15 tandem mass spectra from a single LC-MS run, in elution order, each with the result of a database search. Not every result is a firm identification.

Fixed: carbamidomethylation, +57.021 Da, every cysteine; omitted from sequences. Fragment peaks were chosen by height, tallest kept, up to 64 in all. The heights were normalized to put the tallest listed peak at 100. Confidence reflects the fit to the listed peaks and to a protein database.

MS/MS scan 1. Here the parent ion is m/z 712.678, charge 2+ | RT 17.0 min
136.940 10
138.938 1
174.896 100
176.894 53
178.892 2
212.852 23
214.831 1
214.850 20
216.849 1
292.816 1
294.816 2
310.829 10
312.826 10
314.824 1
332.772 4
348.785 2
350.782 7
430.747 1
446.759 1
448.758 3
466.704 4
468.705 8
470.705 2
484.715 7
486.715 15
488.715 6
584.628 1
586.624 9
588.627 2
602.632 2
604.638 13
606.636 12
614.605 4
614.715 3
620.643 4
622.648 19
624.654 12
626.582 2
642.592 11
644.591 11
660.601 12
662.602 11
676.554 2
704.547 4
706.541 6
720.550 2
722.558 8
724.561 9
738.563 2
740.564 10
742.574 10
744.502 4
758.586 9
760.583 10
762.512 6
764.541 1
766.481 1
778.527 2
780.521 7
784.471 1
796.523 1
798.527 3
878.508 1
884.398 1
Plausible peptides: no reliable match

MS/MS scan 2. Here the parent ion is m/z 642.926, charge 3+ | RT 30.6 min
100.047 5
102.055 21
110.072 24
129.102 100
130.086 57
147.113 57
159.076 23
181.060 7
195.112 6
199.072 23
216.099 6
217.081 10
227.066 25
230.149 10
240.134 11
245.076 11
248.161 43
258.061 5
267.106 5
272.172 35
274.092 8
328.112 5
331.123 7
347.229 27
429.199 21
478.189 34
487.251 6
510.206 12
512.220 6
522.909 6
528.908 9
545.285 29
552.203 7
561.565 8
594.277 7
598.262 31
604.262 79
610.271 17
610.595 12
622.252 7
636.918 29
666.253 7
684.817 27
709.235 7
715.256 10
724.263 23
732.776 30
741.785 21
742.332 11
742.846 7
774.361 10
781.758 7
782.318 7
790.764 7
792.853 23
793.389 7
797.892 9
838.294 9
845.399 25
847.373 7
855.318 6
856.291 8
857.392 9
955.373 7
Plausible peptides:
- EDTDHEEKAS[Phospho]NEDVTK: 99%
Modifications: phosphorylation on S10
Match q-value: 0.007
Labelled peaks:
100.047 5 ?
102.055 21 a1+
110.072 24 imm. H
129.102 100 y1-H2O+
130.086 57 y1-NH3+
147.113 57 y1+
159.076 23 ?
181.060 7 ?
195.112 6 ?
199.072 23 ?
216.099 6 ?
217.081 10 a2+
227.066 25 b2-H2O+
230.149 10 y2-H2O+
240.134 11 ?
245.076 11 b2+
248.161 43 y2+
258.061 5 ?
267.106 5 int HE
272.172 35 ?
274.092 8 ?
328.112 5 b3-H2O+
331.123 7 ?
347.229 27 y3+
429.199 21 ?
478.189 34 ?
487.251 6 y9-H3PO4++
510.206 12 ?
512.220 6 ?
522.909 6 ?
528.908 9 ?
545.285 29 ?
552.203 7 ?
561.565 8 y14+++
594.277 7 ?
598.262 31 ?
604.262 79 ?
610.271 17 parent-H3PO4+++
610.595 12 ?
622.252 7 ?
636.918 29 parent-H2O+++
666.253 7 ?
684.817 27 y12-H3PO4++
709.235 7 b6-H2O+
715.256 10 ?
724.263 23 b12-H2O++
732.776 30 ?
741.785 21 b13-H3PO4++
742.332 11 y13-H3PO4++
742.846 7 ?
774.361 10 y7-H3PO4+
781.758 7 b13-H2O++
782.318 7 y13-H2O++
790.764 7 b13++
792.853 23 y14-H3PO4++
793.389 7 ?
797.892 9 ?
838.294 9 b7-H2O+
845.399 25 y8-H3PO4+
847.373 7 ?
855.318 6 y7-NH3+
856.291 8 b7+
857.392 9 ?
955.373 7 ?

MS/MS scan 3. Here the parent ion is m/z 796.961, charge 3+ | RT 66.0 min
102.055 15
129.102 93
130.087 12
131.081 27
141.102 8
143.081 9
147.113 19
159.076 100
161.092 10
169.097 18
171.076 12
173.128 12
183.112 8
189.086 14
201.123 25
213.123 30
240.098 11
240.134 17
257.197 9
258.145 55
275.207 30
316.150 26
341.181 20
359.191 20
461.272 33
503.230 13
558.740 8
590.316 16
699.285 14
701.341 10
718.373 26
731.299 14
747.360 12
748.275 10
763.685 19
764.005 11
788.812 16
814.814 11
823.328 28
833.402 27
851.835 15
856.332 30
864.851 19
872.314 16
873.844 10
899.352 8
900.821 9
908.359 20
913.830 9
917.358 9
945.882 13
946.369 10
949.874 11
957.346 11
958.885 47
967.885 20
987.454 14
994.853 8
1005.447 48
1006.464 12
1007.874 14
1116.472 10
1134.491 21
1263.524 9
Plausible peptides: unidentified

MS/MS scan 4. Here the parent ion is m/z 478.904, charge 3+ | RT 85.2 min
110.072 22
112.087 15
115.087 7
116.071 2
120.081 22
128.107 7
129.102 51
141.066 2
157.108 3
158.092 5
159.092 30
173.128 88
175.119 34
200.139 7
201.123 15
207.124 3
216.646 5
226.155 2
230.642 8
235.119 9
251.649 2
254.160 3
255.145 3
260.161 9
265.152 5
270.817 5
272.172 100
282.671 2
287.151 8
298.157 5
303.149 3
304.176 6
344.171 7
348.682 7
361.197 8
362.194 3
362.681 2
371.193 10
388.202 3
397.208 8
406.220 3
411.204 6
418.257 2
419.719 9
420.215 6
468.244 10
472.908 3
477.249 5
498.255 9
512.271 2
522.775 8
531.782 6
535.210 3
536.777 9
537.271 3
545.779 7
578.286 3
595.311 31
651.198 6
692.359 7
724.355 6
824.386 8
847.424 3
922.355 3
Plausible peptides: unknown

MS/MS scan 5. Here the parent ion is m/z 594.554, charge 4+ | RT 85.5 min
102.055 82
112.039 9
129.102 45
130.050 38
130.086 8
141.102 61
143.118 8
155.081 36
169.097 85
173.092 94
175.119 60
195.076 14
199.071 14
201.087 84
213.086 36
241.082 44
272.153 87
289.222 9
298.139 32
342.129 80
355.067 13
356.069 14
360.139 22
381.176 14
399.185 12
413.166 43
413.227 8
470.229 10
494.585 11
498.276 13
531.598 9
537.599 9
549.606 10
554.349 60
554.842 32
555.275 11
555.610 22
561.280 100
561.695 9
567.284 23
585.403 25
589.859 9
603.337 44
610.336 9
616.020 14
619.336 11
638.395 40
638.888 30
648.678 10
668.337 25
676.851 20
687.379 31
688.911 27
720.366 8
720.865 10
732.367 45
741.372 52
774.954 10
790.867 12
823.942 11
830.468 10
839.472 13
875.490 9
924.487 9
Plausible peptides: not identified

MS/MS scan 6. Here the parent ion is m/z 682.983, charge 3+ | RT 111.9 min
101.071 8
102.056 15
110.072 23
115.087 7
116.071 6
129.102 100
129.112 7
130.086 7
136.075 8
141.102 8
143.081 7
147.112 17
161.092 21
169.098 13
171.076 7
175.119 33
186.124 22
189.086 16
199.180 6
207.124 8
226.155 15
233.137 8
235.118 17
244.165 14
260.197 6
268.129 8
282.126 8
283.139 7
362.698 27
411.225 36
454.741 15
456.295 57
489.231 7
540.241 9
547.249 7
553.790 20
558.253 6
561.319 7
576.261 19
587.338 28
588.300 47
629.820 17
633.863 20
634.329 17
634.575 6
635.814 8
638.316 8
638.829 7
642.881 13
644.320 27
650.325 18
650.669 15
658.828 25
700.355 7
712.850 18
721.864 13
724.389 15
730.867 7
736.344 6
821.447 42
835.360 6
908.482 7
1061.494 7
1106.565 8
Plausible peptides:
- TSDGKSPTS[Phospho]PTSPHMPALR: 95%
Modifications: phosphorylation on S9
Labelled peaks:
101.071 8 ?
102.056 15 ?
110.072 23 imm. H
115.087 7 ?
116.071 6 ?
129.102 100 ?
129.112 7 imm. R
130.086 7 ?
136.075 8 ?
141.102 8 int PA-CO
143.081 7 ?
147.112 17 ?
161.092 21 a2+
169.098 13 int PA
171.076 7 b2-H2O+
175.119 33 y1+
186.124 22 int GK
189.086 16 b2+
199.180 6 ?
207.124 8 int PH-CO
226.155 15 ?
233.137 8 ?
235.118 17 int PH
244.165 14 ?
260.197 6 ?
268.129 8 ?
282.126 8 ?
283.139 7 ?
362.698 27 y6++
411.225 36 y7++
454.741 15 y8++
456.295 57 y4+
489.231 7 b5+
540.241 9 ?
547.249 7 ?
553.790 20 y10++
558.253 6 b6-H2O+
561.319 7 ?
576.261 19 b6+
587.338 28 y5+
588.300 47 y11-H3PO4++
629.820 17 ?
633.863 20 ?
634.329 17 ?
634.575 6 ?
635.814 8 ?
638.316 8 ?
638.829 7 y12-H3PO4++
642.881 13 ?
644.320 27 ?
650.325 18 parent-H3PO4+++
650.669 15 ?
658.828 25 ?
700.355 7 ?
712.850 18 ?
721.864 13 ?
724.389 15 y6+
730.867 7 y14-H3PO4++
736.344 6 y13++
821.447 42 y7+
835.360 6 ?
908.482 7 y8+
1061.494 7 ?
1106.565 8 y10+

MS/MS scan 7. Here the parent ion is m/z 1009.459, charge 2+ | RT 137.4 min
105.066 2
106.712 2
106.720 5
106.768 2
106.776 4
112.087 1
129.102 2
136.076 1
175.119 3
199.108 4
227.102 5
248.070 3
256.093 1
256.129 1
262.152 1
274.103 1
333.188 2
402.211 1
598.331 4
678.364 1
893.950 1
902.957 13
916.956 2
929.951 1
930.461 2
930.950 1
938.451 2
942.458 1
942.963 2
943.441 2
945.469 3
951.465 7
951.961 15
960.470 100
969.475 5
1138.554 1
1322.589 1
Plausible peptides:
- DSAYQSITHYRPVS[Phospho]ASR: 95%
Modifications: phosphorylation on S14
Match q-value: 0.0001
Labelled peaks:
105.066 2 ?
106.712 2 ?
106.720 5 ?
106.768 2 ?
106.776 4 ?
112.087 1 imm. R-NH3
129.102 2 ?
136.076 1 imm. Y
175.119 3 y1+
199.108 4 ?
227.102 5 ?
248.070 3 ?
256.093 1 b3-H2O+
256.129 1 ?
262.152 1 y2+
274.103 1 b3+
333.188 2 y3+
402.211 1 y4-H3PO4+
598.331 4 y6-H3PO4+
678.364 1 y12-H3PO4++
893.950 1 ?
902.957 13 y16-H3PO4++
916.956 2 ?
929.951 1 ?
930.461 2 ?
930.950 1 ?
938.451 2 ?
942.458 1 ?
942.963 2 ?
943.441 2 y16-NH3++
945.469 3 ?
951.465 7 ?
951.961 15 ?
960.470 100 parent-H3PO4++
969.475 5 ?
1138.554 1 ?
1322.589 1 ?

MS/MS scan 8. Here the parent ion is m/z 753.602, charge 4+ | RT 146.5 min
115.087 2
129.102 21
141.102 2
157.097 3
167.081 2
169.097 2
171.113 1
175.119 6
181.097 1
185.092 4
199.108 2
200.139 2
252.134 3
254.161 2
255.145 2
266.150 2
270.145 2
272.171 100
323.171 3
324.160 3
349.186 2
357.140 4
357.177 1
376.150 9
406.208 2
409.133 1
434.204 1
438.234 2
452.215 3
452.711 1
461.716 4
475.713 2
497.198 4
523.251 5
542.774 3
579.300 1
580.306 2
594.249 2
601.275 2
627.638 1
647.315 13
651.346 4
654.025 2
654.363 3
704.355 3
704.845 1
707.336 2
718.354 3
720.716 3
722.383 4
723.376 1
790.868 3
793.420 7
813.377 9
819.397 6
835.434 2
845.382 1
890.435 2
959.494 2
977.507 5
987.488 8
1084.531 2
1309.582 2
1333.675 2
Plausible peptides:
- AAKPGPAEAPSPTASPSGDAS[Phospho]PPATAPYDPR: 70%
- AAKPGPAEAPSPTASPS[Phospho]GDASPPATAPYDPR: 15%
Labelled peaks (best match):
115.087 2 a2+
129.102 21 ?
141.102 2 int PA-CO
157.097 3 int PS-CO
167.081 2 int PS-H2O
169.097 2 int PA
171.113 1 int PT-CO
175.119 6 y1+
181.097 1 int PT-H2O
185.092 4 int PS
199.108 2 int PT
200.139 2 int AK
252.134 3 int PGP
254.161 2 y2-H2O+
255.145 2 y2-NH3+
266.150 2 int PPA
270.145 2 int PTA
272.171 100 y2+
323.171 3 int PGPA
324.160 3 y5++
349.186 2 ?
357.140 4 int PSGD
357.177 1 int SPTA
376.150 9 int PYD
406.208 2 ?
409.133 1 ?
434.204 1 ?
438.234 2 int PPATA
452.215 3 int PGPAE
452.711 1 ?
461.716 4 ?
475.713 2 ?
497.198 4 ?
523.251 5 int PGPAEA
542.774 3 y10++
579.300 1 b13-H2O++
580.306 2 ?
594.249 2 ?
601.275 2 ?
627.638 1 ?
647.315 13 y5+
651.346 4 ?
654.025 2 ?
654.363 3 ?
704.355 3 ?
704.845 1 ?
707.336 2 ?
718.354 3 y6+
720.716 3 ?
722.383 4 b8+
723.376 1 ?
790.868 3 y16-H3PO4++
793.420 7 b9+
813.377 9 ?
819.397 6 y7+
835.434 2 ?
845.382 1 ?
890.435 2 y8+
959.494 2 b11-H2O+
977.507 5 b11+
987.488 8 y9+
1084.531 2 y10+
1309.582 2 ?
1333.675 2 b15+

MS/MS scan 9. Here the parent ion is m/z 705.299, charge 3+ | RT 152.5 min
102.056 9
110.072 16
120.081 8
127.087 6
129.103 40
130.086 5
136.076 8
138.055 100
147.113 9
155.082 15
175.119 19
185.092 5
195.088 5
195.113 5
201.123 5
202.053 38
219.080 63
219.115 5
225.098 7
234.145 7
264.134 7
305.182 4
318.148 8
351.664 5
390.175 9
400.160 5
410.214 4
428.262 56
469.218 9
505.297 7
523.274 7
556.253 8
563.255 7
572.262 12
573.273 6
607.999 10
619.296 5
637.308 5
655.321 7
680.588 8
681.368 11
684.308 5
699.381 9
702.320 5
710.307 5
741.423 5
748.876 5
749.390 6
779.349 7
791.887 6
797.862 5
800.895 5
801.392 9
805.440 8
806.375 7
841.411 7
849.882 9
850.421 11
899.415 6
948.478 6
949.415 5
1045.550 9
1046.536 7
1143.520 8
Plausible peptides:
- AM[Oxidation]VSPFHSPPST[Phospho]PSS[Phospho]PGVR: 50%
- AM[Oxidation]VSPFHSPPS[Phospho]TPSS[Phospho]PGVR: 20%
- AM[Oxidation]VSPFHSPPST[Phospho]PS[Phospho]SPGVR: 10%
Labelled peaks (best match):
102.056 9 ?
110.072 16 imm. H
120.081 8 imm. F
127.087 6 ?
129.103 40 ?
130.086 5 ?
136.076 8 ?
138.055 100 ?
147.113 9 ?
155.082 15 b2-CH4SO+
175.119 19 y1+
185.092 5 ?
195.088 5 ?
195.113 5 ?
201.123 5 ?
202.053 38 ?
219.080 63 b2+
219.115 5 ?
225.098 7 ?
234.145 7 ?
264.134 7 ?
305.182 4 ?
318.148 8 b3+
351.664 5 ?
390.175 9 y7++
400.160 5 ?
410.214 4 ?
428.262 56 y4+
469.218 9 int SPFH
505.297 7 ?
523.274 7 ?
556.253 8 ?
563.255 7 ?
572.262 12 y11-H3PO4++
573.273 6 ?
607.999 10 ?
619.296 5 ?
637.308 5 ?
655.321 7 ?
680.588 8 ?
681.368 11 y7-H3PO4+
684.308 5 y13-H3PO4++
699.381 9 ?
702.320 5 ?
710.307 5 ?
741.423 5 ?
748.876 5 ?
749.390 6 ?
779.349 7 y7+
791.887 6 ?
797.862 5 ?
800.895 5 ?
801.392 9 ?
805.440 8 ?
806.375 7 y15-H3PO4++
841.411 7 ?
849.882 9 y16-H3PO4++
850.421 11 ?
899.415 6 y17-H3PO4++
948.478 6 ?
949.415 5 y9-H3PO4+
1045.550 9 ?
1046.536 7 ?
1143.520 8 y11-H3PO4+

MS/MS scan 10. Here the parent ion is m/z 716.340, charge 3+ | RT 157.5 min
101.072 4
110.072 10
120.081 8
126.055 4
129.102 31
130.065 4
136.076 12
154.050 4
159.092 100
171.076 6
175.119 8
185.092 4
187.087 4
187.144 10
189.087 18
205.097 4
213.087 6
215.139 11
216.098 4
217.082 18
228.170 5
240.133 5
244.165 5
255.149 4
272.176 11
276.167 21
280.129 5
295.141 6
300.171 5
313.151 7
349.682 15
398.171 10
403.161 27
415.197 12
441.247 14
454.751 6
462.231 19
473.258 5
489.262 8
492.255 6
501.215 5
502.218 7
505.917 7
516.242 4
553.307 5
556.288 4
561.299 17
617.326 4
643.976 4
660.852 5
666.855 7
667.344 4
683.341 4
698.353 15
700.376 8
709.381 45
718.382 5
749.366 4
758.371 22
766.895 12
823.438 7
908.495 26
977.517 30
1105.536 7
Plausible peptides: unknown

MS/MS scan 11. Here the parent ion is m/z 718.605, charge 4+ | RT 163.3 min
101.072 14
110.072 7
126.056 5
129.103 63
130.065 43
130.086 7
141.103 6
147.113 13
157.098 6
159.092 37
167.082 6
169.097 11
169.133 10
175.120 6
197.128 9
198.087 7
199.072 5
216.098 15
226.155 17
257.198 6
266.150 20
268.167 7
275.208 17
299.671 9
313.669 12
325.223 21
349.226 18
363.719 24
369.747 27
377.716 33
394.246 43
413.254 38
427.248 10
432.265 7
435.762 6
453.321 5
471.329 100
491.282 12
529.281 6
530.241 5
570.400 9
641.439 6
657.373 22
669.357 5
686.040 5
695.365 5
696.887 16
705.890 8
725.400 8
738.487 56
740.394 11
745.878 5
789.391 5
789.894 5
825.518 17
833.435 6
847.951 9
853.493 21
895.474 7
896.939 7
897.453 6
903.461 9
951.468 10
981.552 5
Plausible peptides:
- KPPAPPS[Phospho]PVQSQSPS[Phospho]TNWSPAVPVKK: 60%
- KPPAPPS[Phospho]PVQSQSPST[Phospho]NWSPAVPVKK: 35%
Labelled peaks (best match):
101.072 14 imm. Q
110.072 7 ?
126.056 5 ?
129.103 63 y1-H2O+
130.065 43 ?
130.086 7 y1-NH3+
141.103 6 int PA-CO
147.113 13 y1+
157.098 6 ?
159.092 37 imm. W
167.082 6 ?
169.097 11 int PA
169.133 10 int PV-CO
175.120 6 ?
197.128 9 int PV
198.087 7 int QS-H2O
199.072 5 ?
216.098 15 int QS
226.155 17 b2+
257.198 6 y2-H2O+
266.150 20 int PPA
268.167 7 int PAV
275.208 17 y2+
299.671 9 ?
313.669 12 ?
325.223 21 int PVK
349.226 18 ?
363.719 24 ?
369.747 27 y7++
377.716 33 b8-H3PO4++
394.246 43 b4+
413.254 38 ?
427.248 10 b9-H3PO4++
432.265 7 ?
435.762 6 ?
453.321 5 y4-H2O+
471.329 100 y4+
491.282 12 b10-H3PO4++
529.281 6 ?
530.241 5 ?
570.400 9 y5+
641.439 6 y6+
657.373 22 b7-H3PO4+
669.357 5 ?
686.040 5 ?
695.365 5 ?
696.887 16 y13-H3PO4++
705.890 8 ?
725.400 8 ?
738.487 56 y7+
740.394 11 y14-H3PO4++
745.878 5 y13++
789.391 5 y14++
789.894 5 y14++ isotope
825.518 17 y8+
833.435 6 ?
847.951 9 y16-H3PO4++
853.493 21 b9-H3PO4+
895.474 7 ?
896.939 7 y16++
897.453 6 ?
903.461 9 ?
951.468 10 b9+
981.552 5 b10-H3PO4+

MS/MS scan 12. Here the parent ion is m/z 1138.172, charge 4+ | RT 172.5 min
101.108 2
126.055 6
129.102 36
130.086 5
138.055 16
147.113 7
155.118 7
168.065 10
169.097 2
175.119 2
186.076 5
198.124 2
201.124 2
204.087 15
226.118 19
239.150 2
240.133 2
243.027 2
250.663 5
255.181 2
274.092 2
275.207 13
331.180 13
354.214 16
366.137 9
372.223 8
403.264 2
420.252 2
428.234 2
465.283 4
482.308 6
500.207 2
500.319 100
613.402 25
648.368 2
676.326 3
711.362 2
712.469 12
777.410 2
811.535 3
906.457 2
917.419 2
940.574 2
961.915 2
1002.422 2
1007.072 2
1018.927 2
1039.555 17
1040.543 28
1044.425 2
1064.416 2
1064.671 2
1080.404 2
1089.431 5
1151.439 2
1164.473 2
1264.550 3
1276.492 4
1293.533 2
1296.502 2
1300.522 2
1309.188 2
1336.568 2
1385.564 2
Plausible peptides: no peptide assigned

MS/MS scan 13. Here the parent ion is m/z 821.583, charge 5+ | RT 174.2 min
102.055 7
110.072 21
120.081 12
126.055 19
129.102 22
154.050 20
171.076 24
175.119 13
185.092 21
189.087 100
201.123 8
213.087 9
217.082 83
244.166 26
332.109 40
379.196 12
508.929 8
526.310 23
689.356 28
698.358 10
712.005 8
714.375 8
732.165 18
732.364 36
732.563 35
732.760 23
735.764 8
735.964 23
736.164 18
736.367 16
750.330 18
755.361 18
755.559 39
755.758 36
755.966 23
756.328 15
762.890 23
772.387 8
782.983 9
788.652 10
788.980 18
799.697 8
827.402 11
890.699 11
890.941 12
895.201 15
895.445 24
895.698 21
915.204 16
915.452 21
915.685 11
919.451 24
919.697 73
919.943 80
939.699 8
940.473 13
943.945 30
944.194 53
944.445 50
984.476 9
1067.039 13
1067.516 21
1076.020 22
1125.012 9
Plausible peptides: no peptide assigned

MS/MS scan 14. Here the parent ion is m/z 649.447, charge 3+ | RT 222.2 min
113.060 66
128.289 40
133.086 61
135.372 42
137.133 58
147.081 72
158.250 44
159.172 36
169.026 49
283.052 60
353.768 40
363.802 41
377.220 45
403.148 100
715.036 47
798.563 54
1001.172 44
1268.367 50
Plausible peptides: no confident match

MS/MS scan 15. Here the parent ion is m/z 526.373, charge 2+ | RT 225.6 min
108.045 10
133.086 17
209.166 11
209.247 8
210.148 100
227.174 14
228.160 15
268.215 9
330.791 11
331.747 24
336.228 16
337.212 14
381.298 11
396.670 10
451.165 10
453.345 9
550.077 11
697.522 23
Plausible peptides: no peptide assigned

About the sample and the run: The material is from Homo sapiens. The sample: health: multiple myeloma; strain: AMO-1; extract: phosphopeptide enrichment (Fe3+-IMAC). The proteins underwent trypsin digestion. Instrument = Q Exactive Plus; fragmentation = HCD.